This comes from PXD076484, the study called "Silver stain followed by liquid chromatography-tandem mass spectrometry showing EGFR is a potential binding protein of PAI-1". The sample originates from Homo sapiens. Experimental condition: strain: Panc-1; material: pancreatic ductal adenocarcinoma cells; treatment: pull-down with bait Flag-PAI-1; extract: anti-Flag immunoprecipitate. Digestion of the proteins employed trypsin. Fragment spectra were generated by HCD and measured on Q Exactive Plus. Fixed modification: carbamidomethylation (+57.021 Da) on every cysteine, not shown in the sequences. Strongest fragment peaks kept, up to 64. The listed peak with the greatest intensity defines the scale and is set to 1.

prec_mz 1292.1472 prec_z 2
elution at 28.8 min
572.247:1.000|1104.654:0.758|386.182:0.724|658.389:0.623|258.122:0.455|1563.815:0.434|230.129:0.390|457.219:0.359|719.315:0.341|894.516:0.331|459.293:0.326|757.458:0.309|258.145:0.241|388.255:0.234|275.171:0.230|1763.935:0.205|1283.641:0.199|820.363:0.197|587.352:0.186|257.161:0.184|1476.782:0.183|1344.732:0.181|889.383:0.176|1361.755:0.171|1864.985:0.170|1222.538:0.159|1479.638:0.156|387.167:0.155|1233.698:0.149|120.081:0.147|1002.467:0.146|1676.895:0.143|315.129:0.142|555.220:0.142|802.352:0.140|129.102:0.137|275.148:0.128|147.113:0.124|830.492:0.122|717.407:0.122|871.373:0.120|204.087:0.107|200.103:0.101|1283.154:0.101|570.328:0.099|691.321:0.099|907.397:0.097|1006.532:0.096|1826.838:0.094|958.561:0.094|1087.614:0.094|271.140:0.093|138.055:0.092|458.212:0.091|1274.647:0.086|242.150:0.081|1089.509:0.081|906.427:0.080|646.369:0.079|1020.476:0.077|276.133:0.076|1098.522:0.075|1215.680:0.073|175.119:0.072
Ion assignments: 120.081 -> imm. F | 129.102 -> y1-H2O | 147.113 -> y1 | 200.103 -> QA internal | 242.150 -> LQ internal | 257.161 -> y2-H2O | 258.122 -> b2-H2O | 258.145 -> y2-NH3 | 271.140 -> AQA internal | 275.171 -> y2 | 276.133 -> b2 | 386.182 -> b3-H2O | 387.167 -> b3-NH3 | 388.255 -> y3 | 457.219 -> b4-H2O | 459.293 -> y4 | 555.220 -> b5-NH3 | 570.328 -> y5-NH3 | 572.247 -> b5 | 587.352 -> y5 | 646.369 -> PLHVAQ internal | 658.389 -> y6 | 691.321 -> a6 | 719.315 -> b6 | 757.458 -> y7 | 802.352 -> b7-H2O | 820.363 -> b7 | 889.383 -> b8-H2O | 894.516 -> y8 | 907.397 -> b8 | 1002.467 -> b9-H2O | 1006.532 -> y18++ | 1020.476 -> b9 | 1089.509 -> b10-H2O | 1098.522 -> b20++ | 1104.654 -> y10 | 1215.680 -> y11-H2O | 1222.538 -> b11 | 1233.698 -> y11 | 1283.641 -> parent-NH3++ | 1344.732 -> y12-NH3 | 1361.755 -> y12 | 1476.782 -> y13 | 1479.638 -> b13 | 1563.815 -> y14 | 1676.895 -> y15 | 1763.935 -> y16 | 1826.838 -> b16 | 1864.985 -> y17
Candidate: QFQAD[Dehydrated]FTSLSDQEPLHVAQALQK (highly likely)
PTMs: dehydration on D5
Molecular formula: C115H175N31O37
Monoisotopic mass: 2582.2765 Da
Mass error: +1.3 ppm
Share of listed intensity explained: 86%
Cleavages seen: 18 of 22
Order not shown by the fragments: Q1-F2, Q3-D5, P14-L15